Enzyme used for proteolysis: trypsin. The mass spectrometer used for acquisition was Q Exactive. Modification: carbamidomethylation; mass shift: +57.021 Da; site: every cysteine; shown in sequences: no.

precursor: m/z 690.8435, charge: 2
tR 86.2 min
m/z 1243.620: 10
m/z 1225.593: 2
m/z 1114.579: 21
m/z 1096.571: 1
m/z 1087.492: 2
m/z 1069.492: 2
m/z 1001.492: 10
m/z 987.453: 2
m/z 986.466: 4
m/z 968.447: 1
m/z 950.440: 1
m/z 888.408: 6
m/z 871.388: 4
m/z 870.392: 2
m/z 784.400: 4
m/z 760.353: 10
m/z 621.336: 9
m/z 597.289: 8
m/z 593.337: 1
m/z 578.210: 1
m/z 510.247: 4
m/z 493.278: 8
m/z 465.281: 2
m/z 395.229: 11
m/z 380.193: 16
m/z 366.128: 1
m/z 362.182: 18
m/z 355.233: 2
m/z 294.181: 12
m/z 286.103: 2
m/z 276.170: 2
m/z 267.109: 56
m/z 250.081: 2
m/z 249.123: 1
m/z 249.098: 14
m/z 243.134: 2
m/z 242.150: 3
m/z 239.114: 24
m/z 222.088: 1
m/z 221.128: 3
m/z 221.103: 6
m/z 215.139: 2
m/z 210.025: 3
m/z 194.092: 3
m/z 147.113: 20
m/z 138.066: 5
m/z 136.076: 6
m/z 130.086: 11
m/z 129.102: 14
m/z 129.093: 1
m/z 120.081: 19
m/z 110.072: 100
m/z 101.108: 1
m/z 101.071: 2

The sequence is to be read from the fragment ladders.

For the precursor at m/z 690.8435 in charge state 2+, the neutral mass is 1379.672 Da.

y ions in order from the C-terminus, measured from water plus a proton (19.018):
y1 147.113: +128.095 = K
y2 294.181: +147.068 = F
y3 395.229: +101.048 = T
y5 597.289: +202.060 = perhaps A + M, or D + S (order unknown)
y6 760.353: +163.064 = Y
y7 888.408: +128.055 = Q
y8 1001.492: +113.084 = L/I
y9 1114.579: +113.087 = L/I
y10 1243.620: +129.041 = E
What remains between the final y ion and the whole peptide (MH+)? 137.06 = H

b series (read from the N-terminus; start 1.007, a proton):
b2 267.109: +266.102 = perhaps E + H (order unknown)
b3 380.193: +113.084 = L/I
b4 493.278: +113.085 = L/I
b5 621.336: +128.058 = Q
b6 784.400: +163.064 = Y
b8 986.466: +202.066 = perhaps A + M, or D + S (order unknown)
Last b -> MH+ - H2O (whole peptide): 376.20 = a stretch of undetermined residues

What the steps support is HELLQY[202.066]TFK; they leave the rest open. L is written for L/I.

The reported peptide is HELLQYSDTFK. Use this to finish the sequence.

The gap of 202.066 is SD, calculated 202.059.
Peptide mass: 1379.672 Da (calculated).

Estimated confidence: high
Fragment annotation: 101.071 = Q immonium | 101.108 = K immonium | 110.072 = H immonium | 120.081 = F immonium | 129.102 = y1-H2O+ | 130.086 = y1-NH3+ | 136.076 = Y immonium | 147.113 = y1+ | 215.139 = int. EL-CO | 221.128 = int. TF-CO | 239.114 = a2+ | 242.150 = int. LQ | 243.134 = int. EL | 249.098 = b2-H2O+ | 249.123 = int. TF | 267.109 = b2+ | 276.170 = y2-H2O+ | 294.181 = y2+ | 355.233 = int. LLQ | 362.182 = b3-H2O+ | 366.128 = int. YSD | 380.193 = b3+ | 395.229 = y3+ | 465.281 = a4+ | 493.278 = b4+ | 593.337 = a5+ | 597.289 = y5+ | 621.336 = b5+ | 760.353 = y6+ | 784.400 = b6+ | 870.392 = y7-H2O+ | 871.388 = y7-NH3+ | 888.408 = y7+ | 968.447 = b8-H2O+ | 986.466 = b8+ | 1001.492 = y8+ | 1069.492 = b9-H2O+ | 1096.571 = y9-H2O+ | 1114.579 = y9+ | 1243.620 = y10+